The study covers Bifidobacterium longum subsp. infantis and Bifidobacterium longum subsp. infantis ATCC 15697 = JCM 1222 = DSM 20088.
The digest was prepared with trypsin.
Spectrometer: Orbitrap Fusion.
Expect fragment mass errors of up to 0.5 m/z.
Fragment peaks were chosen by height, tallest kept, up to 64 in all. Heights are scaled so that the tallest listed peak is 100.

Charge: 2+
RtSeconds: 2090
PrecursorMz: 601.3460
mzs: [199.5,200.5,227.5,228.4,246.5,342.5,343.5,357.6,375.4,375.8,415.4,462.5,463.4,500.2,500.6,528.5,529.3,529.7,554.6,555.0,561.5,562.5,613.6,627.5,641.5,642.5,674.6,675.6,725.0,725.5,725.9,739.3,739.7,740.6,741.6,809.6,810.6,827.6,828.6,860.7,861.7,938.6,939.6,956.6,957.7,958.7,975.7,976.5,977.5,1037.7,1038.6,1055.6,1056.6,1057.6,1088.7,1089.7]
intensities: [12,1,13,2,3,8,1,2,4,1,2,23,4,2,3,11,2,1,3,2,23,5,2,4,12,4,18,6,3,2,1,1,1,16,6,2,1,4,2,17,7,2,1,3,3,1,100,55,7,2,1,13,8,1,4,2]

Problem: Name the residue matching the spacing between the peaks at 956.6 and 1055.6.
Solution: The gap amounts to 99.0; the matching residue is valine (V) at residue mass 99.1.

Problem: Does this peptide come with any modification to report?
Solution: No, none.

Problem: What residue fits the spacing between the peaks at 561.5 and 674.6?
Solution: The spacing comes out at 113.1. That corresponds to leucine or isoleucine (L/I), residue mass 113.1.

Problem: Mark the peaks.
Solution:
- 246.5: y_2
- 375.4: y_3
- 462.5: y_4
- 561.5: y_5
- 674.6: y_6
- 860.7: y_7
- 975.7: y_8
- 1088.7: y_9
- 227.5: b_2
- 342.5: b_3
- 528.5: b_4
- 641.5: b_5
- 740.6: b_6
- 827.6: b_7
- 956.6: b_8
- 1055.6: b_9
- 809.6: b_7-H2O
- 199.5: a_2
- 613.6: a_5
- 463.4: y_4 13C
- 529.3: b_4 13C
- 562.5: y_5 13C
- 642.5: b_5 13C
- 675.6: y_6 13C
- 741.6: b_6 13C
- 810.6: b_7-H2O 13C
- 828.6: b_7 13C
- 861.7: y_7 13C
- 1056.6: b_9 13C
- 1089.7: y_9 13C

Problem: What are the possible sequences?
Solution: IIDWLVSEVK (0.99)

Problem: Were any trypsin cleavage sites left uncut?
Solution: Zero missed sites.

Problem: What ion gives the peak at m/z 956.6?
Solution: m/z 956.6 is b_8: the first 8 residues (IIDWLVSE), charge 1+.